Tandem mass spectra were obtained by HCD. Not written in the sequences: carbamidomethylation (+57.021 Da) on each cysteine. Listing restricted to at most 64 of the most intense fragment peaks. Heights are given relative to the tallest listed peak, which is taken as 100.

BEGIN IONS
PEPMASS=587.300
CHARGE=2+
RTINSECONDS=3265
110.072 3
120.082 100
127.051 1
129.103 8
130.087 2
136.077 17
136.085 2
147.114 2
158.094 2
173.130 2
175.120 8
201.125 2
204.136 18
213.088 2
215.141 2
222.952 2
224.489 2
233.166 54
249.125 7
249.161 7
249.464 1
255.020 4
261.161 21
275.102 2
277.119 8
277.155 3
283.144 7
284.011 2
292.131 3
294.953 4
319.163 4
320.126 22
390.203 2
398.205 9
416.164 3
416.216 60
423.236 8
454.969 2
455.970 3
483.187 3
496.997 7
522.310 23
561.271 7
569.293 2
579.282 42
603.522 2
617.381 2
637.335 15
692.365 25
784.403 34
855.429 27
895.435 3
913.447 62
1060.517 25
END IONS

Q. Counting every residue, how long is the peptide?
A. The peptide has 9 residues.

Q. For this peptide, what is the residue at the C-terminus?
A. It is arginine (R).

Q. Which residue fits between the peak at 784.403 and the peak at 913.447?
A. Between the peaks lies a gap of 129.044, matching glutamate (E), for which the residue mass is 129.043.

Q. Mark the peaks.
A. 175.120 [y1 +R]; 423.236 [y3 +FT]; 522.310 [y4 +V]; 637.335 [y5 +D]; 784.403 [y6 +F]; 913.447 [y7 +E]; 1060.517 [y8 +F]; 261.161 [b2 +IF]; 390.203 [b3 +E]; 158.094 [y1-17]; 895.435 [y7-18]; 233.166 [a2]; 249.125 [int. FT]; 277.119 [int. FE]; 120.082 [immonium F]

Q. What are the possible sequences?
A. {"IFEFDVFTR": "very likely, 90%"}
Looks chimeric with: DGFYLYPDGK, 2+, precursor 587.78. Ions: 147.114 [y1]; 204.136 [y2]; 319.163 [y3]; 320.126 [b3]; 416.216 [y4]; 483.187 [b4]; 579.282 [y5]; 692.365 [y6]; 855.429 [y7]